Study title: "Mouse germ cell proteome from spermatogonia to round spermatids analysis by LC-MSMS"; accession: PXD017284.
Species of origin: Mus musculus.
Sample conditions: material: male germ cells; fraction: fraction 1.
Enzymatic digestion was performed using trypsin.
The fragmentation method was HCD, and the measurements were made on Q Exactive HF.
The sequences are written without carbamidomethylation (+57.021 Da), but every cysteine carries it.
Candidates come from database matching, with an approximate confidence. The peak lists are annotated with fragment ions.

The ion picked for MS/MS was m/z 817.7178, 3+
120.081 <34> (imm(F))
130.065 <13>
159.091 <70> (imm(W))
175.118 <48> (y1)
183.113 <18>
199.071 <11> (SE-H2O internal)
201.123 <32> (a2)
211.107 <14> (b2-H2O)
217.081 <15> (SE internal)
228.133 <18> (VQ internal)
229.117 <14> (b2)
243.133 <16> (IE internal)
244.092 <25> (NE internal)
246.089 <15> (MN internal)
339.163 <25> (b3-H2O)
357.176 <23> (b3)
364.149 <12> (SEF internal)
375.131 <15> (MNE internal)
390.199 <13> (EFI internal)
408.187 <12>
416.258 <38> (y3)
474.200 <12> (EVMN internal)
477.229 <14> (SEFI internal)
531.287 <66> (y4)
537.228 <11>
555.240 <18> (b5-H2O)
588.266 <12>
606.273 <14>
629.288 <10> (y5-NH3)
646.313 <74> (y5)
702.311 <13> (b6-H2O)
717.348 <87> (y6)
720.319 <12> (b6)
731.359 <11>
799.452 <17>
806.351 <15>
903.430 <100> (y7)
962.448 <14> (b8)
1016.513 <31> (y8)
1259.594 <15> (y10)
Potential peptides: {"EVQSEFIEVMNEIWAN(+0.98)DQIR": "99%"}
Modifications: deamidation on N16
Theoretical neutral mass: 2450.1424 Da
Precursor error: -4.4 ppm
Matched intensity: 88%
Backbone bonds with an ion: 12 of 19
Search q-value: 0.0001
Taxon: Mus musculus